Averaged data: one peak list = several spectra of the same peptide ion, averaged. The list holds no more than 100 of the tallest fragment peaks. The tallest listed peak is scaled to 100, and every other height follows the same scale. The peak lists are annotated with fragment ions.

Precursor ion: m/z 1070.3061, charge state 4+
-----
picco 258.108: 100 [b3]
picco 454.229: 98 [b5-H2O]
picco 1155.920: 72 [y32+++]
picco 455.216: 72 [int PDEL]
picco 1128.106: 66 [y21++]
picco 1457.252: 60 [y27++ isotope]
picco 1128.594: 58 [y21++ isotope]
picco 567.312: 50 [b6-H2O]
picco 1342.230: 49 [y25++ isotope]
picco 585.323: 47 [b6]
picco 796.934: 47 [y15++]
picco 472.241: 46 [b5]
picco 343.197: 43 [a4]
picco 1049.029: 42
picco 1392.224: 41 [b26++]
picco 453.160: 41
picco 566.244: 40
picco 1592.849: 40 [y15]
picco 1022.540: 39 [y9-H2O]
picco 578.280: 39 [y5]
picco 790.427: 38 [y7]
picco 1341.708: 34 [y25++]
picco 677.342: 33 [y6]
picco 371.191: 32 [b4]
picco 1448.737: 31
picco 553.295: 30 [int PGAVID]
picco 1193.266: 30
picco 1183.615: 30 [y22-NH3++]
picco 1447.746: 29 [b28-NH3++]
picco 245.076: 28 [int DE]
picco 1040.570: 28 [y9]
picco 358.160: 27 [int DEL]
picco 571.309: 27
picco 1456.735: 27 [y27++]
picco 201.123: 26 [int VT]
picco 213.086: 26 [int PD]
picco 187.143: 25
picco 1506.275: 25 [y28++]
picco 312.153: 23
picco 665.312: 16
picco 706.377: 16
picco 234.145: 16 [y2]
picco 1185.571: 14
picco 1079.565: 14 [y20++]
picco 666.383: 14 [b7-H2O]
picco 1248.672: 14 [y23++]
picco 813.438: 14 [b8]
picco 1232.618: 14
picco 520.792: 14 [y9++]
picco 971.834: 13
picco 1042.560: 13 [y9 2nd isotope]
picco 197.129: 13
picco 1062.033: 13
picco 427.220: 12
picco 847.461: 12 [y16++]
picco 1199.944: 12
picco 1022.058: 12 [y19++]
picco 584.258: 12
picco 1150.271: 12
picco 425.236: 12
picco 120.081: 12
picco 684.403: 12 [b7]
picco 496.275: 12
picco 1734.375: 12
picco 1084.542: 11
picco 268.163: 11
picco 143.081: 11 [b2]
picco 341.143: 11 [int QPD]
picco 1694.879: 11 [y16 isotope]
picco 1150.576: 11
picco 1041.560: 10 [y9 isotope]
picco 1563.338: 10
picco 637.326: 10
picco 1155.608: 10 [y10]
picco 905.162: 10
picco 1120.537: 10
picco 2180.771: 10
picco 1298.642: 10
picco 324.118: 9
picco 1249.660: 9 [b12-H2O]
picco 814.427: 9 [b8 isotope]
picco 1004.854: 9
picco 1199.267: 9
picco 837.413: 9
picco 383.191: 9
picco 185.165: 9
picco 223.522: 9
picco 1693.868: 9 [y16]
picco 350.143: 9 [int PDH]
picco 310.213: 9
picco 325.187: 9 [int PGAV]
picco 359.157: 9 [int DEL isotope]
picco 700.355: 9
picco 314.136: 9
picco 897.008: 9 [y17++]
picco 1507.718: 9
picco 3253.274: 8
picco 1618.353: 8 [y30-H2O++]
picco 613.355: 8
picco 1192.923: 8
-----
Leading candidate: AADITLVEPDELVETGELQPDHIVTPGAVIDHIIVSQESK
Confidence in the match: 0.99
Mods: none; Molecular formula: C188H305N47O66; Explained intensity: 71%; Bonds covered: 24 of 39; Species: Escherichia coli

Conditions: The sample originates from Escherichia coli. The experiment used HCD for fragmentation.